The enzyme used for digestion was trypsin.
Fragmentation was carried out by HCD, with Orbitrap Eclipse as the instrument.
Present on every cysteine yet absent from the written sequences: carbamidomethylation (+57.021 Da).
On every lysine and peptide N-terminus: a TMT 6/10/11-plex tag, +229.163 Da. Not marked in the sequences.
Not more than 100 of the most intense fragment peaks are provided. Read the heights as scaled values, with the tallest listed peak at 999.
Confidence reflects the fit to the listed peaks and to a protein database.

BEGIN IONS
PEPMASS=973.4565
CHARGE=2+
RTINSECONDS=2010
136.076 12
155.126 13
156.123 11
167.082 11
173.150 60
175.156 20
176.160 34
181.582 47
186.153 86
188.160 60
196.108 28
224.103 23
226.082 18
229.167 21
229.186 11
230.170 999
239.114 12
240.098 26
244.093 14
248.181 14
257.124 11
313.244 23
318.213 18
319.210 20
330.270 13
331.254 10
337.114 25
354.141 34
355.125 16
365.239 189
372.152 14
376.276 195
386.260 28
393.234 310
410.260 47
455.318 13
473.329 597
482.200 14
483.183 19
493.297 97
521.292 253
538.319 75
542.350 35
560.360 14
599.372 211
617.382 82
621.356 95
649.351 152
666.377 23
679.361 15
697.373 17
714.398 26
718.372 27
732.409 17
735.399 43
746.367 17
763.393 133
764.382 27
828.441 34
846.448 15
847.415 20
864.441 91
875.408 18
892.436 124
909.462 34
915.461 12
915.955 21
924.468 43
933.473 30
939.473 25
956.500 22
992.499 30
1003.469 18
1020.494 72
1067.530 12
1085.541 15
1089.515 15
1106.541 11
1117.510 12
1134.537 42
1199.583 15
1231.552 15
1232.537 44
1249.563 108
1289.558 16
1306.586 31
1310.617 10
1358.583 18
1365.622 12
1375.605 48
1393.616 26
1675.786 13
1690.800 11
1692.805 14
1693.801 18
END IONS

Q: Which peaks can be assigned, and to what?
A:
intact tag: 230.170
y2+: 473.329
b1+: 393.234
b2+: 521.292
y4-H3PO4+: 599.372
y1+: 376.276
a1+: 365.239
b3+: 649.351
b4+: 763.393
b5+: 892.436
b8+: 1249.563
a2+: 493.297
a3+: 621.356
a5+: 864.441
b6+: 1020.494
b10-H3PO4+: 1375.605
b8-NH3+: 1232.537
a4+: 735.399
p-H3PO4++: 924.468
b7+: 1134.537
y3-H3PO4+: 542.350
int QNE-H2O: 354.141
y6-H3PO4+: 828.441
b9+: 1306.586
a6+: 992.499
y5-H3PO4+: 714.398
y7-H3PO4+: 956.500
b5-NH3+: 875.408
int NE-H2O: 226.082
b6-NH3+: 1003.469
b4-NH3+: 746.367
b9-NH3+: 1289.558
b8-H2O+: 1231.552
y9-H3PO4+: 1199.583
y8-H3PO4+: 1085.541
int NE: 244.093
int QNE: 372.152
y2-H2O+: 455.318
Imm-Y: 136.076
b7-NH3+: 1117.510
int QQ: 257.124
a7+: 1106.541

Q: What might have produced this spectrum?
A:
  YQQNEQNDGS(ph)PK (high, 99%)

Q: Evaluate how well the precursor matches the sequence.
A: Since the calculated m/z is 973.4565, the error works out to 0.0 ppm.

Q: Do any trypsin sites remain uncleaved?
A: None present.